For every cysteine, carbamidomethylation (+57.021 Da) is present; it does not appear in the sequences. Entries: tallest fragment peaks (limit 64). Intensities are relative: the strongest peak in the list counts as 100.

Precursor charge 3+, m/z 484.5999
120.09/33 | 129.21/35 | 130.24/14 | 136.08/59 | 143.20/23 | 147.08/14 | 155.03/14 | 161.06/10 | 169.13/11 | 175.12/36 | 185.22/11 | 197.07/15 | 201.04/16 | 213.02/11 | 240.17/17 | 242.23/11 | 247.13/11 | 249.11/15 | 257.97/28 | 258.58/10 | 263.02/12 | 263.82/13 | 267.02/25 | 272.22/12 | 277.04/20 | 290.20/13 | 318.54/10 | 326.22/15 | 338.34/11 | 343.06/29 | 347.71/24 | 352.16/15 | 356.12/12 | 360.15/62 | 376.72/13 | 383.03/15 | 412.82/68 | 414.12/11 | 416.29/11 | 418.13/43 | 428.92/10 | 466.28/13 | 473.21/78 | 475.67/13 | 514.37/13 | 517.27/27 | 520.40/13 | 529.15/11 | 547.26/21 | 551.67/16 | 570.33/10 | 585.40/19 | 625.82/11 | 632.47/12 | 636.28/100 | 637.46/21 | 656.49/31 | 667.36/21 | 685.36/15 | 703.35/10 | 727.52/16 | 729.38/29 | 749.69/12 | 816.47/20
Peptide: TSKTPTSIYLANR
How sure: 99%
Modified residues: none
Molecular formula: C63H106N18O21
Precursor error: -0.1 ppm
Explained intensity: 34%
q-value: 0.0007
Source protein: Putative pyruvate, phosphate dikinase regulatory protein (BK022_14095, A0A1S1P4X5)
Position in protein: 155-167
Species: Methylorubrum extorquens
Matched peaks: 136.08 -> Y immonium, 161.06 -> a2+, 175.12 -> y1+, 352.16 -> b7++, 360.15 -> y3+, 418.13 -> b4+, 473.21 -> y4+, 632.47 -> y11++, 636.28 -> y5+, 637.46 -> y5+ iso1, 703.35 -> b7+, 816.47 -> b8+

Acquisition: The biological material was derived from Methylorubrum extorquens PA1. Conditions of this sample: strain: PA1; material: bacterial cells. Protease: trypsin. Acquired on Orbitrap Fusion with HCD. Fragment tolerance: 0.5 m/z.